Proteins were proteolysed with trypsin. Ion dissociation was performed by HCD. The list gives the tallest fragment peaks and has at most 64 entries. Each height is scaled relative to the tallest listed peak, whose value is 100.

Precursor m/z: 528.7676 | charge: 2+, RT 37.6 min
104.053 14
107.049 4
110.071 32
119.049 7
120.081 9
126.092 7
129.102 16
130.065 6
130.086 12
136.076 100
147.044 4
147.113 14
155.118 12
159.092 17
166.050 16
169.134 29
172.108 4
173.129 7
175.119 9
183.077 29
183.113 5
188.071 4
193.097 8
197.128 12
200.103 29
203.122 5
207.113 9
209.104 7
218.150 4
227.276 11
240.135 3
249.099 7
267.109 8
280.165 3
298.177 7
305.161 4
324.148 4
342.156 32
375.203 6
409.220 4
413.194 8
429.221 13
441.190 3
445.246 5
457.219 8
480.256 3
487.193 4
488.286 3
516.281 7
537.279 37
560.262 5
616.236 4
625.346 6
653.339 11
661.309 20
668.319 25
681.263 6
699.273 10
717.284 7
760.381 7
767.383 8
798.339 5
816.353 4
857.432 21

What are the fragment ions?
342.156 → y2 +HW
413.194 → y3 +A
560.262 → y4 +F
661.309 → y5 +T
760.381 → y6 +V
857.432 → y7 +P
429.221 → y7++
200.103 → b2 +AQ
324.148 → y2-H2O
183.077 → b2-NH3
172.108 → a2
280.165 → int(PVT-H2O)
298.177 → int(PVT)
445.246 → int(PVTF)
457.219 → int(TFAH)
516.281 → int(PVTFA)
653.339 → int(PVTFAH)
110.071 → immonium H
120.081 → immonium F
159.092 → immonium W

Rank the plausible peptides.
AQPVTFAHW
Conf.: confident